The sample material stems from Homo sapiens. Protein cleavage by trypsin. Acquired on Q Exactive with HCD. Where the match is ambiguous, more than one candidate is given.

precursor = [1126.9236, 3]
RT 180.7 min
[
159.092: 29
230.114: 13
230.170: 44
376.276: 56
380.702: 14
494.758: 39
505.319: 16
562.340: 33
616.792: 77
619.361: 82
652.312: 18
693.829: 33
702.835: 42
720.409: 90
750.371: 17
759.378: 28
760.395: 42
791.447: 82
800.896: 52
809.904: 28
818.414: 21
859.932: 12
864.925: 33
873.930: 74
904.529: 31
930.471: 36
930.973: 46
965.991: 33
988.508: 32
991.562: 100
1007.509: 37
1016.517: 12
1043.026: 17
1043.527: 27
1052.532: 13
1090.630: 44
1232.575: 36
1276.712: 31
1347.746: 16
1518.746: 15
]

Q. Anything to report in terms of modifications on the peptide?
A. Yes, the following: a TMT 6/10/11-plex tag on the N-terminus and a TMT 6/10/11-plex tag on K27.

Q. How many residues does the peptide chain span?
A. The peptide is 27 residues long.

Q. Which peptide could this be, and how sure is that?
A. (+229.16)-RMQDLDEDATLTQLATAWVSLATGGEK(+229.16)
Estimated confidence: 99%

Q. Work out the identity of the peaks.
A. 991.562 is y8; 720.409 is y5; 619.361 is y4; 791.447 is y6; 616.792 is b8 2+; 873.930 is b13 2+; 376.276 is y1; 800.896 is b12-H2O 2+; 930.973 is b14 2+ M+1; 1090.630 is y9; 230.170 is cleaved tag; 702.835 is b10 2+; 760.395 is b4; 494.758 is b6 2+; 1007.509 is b16-H2O 2+; 930.471 is b14 2+; 1232.575 is b8; 693.829 is b10-H2O 2+; 562.340 is y3; 864.925 is b13-H2O 2+; 965.991 is b15 2+; 988.508 is b6; 1276.712 is y10; 904.529 is y7; 159.092 is immonium W; 809.904 is b12 2+; 759.378 is b11 2+; 1043.527 is b17-NH3 2+; 652.312 is b9 2+; 750.371 is b11-H2O 2+; 1043.026 is b17-H2O 2+; 1347.746 is y11; 505.319 is y2; 380.702 is b4 2+; 230.114 is int TQ; 1016.517 is b16 2+

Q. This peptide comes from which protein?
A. Coatomer subunit epsilon (COPE, O14579), residues 171 to 197.